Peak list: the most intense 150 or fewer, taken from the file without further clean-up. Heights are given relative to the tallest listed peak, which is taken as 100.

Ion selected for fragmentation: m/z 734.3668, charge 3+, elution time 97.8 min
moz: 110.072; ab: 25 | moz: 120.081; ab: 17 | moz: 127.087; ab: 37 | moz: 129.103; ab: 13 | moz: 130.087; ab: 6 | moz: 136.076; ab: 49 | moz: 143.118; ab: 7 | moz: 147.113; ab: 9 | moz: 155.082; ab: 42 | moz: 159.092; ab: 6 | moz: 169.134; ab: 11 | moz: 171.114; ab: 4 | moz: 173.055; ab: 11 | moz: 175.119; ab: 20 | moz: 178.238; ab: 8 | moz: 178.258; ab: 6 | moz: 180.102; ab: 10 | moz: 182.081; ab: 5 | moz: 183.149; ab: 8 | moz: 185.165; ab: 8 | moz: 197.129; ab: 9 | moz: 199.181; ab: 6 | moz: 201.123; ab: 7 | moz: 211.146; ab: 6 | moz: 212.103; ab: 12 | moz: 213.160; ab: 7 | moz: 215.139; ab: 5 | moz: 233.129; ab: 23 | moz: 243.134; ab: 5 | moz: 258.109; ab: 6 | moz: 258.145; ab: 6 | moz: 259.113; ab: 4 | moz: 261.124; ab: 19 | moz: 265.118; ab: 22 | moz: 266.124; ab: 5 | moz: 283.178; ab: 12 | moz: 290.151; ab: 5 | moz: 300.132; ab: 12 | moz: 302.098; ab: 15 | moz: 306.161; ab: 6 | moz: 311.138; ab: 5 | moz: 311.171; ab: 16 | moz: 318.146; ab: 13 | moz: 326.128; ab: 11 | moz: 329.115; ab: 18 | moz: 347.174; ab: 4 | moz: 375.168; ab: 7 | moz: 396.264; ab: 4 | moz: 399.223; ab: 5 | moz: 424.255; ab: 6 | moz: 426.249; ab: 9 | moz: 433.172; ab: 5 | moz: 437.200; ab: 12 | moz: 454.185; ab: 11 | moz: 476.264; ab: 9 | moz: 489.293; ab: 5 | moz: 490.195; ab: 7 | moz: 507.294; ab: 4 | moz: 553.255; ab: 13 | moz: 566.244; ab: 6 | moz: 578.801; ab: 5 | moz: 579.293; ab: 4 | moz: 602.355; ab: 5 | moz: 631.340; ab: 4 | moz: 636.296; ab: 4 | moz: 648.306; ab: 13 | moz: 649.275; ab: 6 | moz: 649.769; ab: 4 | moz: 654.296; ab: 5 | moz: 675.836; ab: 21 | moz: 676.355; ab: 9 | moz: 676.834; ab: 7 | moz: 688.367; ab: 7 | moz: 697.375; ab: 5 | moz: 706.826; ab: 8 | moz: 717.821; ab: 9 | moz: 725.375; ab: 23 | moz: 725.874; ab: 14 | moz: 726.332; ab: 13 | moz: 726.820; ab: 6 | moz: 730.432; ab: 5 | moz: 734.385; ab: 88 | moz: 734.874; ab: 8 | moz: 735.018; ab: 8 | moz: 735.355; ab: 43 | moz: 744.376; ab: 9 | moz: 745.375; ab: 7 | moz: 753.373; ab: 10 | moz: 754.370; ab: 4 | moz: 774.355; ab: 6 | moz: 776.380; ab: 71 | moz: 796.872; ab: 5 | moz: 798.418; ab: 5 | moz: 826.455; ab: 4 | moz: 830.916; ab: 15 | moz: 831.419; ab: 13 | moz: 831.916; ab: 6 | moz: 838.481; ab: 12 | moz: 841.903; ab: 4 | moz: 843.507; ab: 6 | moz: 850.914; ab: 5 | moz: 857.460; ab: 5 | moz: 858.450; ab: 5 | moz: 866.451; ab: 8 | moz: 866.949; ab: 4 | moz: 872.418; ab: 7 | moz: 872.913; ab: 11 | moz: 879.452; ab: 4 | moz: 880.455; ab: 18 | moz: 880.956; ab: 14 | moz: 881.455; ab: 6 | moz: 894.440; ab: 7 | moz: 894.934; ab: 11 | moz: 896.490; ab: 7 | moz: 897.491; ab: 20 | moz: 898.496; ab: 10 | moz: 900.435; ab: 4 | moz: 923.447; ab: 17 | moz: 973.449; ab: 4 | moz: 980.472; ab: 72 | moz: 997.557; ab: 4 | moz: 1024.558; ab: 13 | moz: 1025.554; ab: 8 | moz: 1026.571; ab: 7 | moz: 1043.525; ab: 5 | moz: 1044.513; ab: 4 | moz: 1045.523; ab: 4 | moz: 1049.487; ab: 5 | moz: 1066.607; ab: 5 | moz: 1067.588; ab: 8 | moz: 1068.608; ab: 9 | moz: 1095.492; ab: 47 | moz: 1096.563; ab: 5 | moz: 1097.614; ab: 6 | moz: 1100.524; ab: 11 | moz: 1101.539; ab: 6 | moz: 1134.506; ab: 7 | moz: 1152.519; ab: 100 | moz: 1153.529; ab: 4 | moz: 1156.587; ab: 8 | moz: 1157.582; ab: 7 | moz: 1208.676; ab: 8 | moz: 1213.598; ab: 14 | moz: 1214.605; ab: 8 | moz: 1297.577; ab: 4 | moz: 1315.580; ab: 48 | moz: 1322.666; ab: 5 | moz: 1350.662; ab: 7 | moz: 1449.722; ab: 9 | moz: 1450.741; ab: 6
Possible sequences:
  MGHQVTVFEALHVPGGVLM[+15.9949]Y | 99%
Mass error: -1.1 ppm; Intensity explained: 22%; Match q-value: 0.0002; Measured neutral mass: 2200.079 Da; Order not fixed by the main ion series: M1-H3, E9-A10, P14-G16
Peaks accounted for:
mz,ion
110.072,Imm-H
120.081,Imm-F
136.076,Imm-Y
182.081,y1
265.118,y2-CH4SO
266.124,y2-CH4SO 13C
326.128,b3
329.115,y2
454.185,b4
553.255,b5
636.296,b6-H2O
654.296,b6
675.836,b12 2+
688.367,y7-CH4SO
725.375,b13 2+
725.874,b13 2+ 13C
753.373,b7
754.370,b7 13C
830.916,b16 2+
831.419,b16 2+ 13C
831.916,b16 2+ 13C2
880.455,b17 2+
880.956,b17 2+ 13C
881.455,b17 2+ 13C2
900.435,b8
1100.524,b10
1213.598,b11
1214.605,b11 13C
1322.666,a12
1350.662,b12
1449.722,b13

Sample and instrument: Species of origin: Moorella thermoacetica ATCC 39073. Proteomics of the Moorella thermoacetica-CdS photosynthetic biohybrid system, aiming to clarify electron transport, CO2 fixation and energy production. Experimental condition: strain: ATCC 39073. Enzymatic digestion was performed using trypsin. Mass spectrometer Orbitrap Fusion Lumos, fragmentation HCD.